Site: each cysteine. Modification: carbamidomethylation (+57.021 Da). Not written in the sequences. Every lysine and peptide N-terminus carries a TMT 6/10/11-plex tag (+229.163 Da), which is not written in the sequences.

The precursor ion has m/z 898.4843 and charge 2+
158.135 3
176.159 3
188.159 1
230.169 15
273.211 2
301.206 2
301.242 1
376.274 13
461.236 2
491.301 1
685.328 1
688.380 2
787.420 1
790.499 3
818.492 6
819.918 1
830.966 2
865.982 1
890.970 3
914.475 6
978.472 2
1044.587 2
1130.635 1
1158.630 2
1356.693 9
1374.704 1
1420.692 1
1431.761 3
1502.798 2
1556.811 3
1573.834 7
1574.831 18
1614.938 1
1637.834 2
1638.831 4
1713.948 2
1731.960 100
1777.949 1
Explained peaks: 230.17: cleaved tag | 273.21: a1 | 301.21: b1 | 376.27: y1 | 461.24: b2 | 491.30: y2 | 688.38: y4-64 | 790.50: a3 | 818.49: b3 | 914.48: y6-64 | 978.47: y6 | 1044.59: b5 | 1130.64: a6 | 1158.63: b6 | 1356.69: b8-64 | 1420.69: b8 | 1431.76: y8-64
Likeliest peptide: ACKPENM[+15.9949]DK (0.99)
Monoisotopic mass: 1794.9577 Da; Share of listed intensity explained: 31%; Cleavages seen: 7 of 8; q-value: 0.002; Protein match: Kazal-like domain-containing protein (NEMVEDRAFT_v1g113651, A7SCV8); Position in protein: 195-203; Observed mass: 1794.954 Da

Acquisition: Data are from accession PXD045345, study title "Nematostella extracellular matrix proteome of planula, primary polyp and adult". The sample material stems from Nematostella vectensis. Sample conditions: material: decellularized mesoglea (extracellular matrix). The protease used was trypsin. The instrument used was Q Exactive.